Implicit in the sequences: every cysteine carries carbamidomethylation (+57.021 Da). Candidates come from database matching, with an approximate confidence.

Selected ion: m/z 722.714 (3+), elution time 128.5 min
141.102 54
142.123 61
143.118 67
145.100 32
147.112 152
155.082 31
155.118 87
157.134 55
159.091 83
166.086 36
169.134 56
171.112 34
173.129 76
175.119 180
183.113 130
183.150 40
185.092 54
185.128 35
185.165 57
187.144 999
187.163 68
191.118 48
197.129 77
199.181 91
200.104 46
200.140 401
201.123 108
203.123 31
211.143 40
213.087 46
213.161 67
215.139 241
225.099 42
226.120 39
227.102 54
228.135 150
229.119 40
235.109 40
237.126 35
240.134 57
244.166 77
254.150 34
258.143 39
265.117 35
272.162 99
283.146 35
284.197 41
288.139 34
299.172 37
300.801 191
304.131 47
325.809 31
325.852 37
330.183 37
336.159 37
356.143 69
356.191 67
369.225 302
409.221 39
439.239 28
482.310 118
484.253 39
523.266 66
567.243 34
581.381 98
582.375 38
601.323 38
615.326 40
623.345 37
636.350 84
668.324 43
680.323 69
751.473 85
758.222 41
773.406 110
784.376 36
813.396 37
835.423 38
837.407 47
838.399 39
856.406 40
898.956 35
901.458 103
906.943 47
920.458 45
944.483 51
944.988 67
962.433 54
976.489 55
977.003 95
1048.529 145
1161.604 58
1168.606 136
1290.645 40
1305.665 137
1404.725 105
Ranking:
* TIGVMIM(+15.99)VHGDNMGLVLPPR, probability 60%
* TIGVM(+15.99)IMVHGDNMGLVLPPR, probability 40%
Measured neutral mass: 2165.120 Da
Identified fragments under the best match: 175.119 -> y1 | 187.144 -> a2 | 197.129 -> b2-H2O | 215.139 -> b2 | 244.166 -> a3 | 254.150 -> b3-H2O | 272.162 -> b3 | 288.139 -> internal-GVM | 369.225 -> y3 | 482.310 -> y4 | 484.253 -> b5-H2O | 581.381 -> y5 | 751.473 -> y7 | 784.376 -> b15-H2O^2 | 976.489 -> y18^2 | 1168.606 -> y11 | 1305.665 -> y12 | 1404.725 -> y13

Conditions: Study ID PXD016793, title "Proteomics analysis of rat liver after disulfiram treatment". Taxon: Rattus norvegicus. Conditions of this sample: strain: Sprague-Dawley; material: liver; treatment: disulfiram; dose: 100 mg/kg body weight; medium: standard diet; time: 12 weeks. Proteins were proteolysed with trypsin. Instrument used: Q Exactive. Fragmentation used: HCD.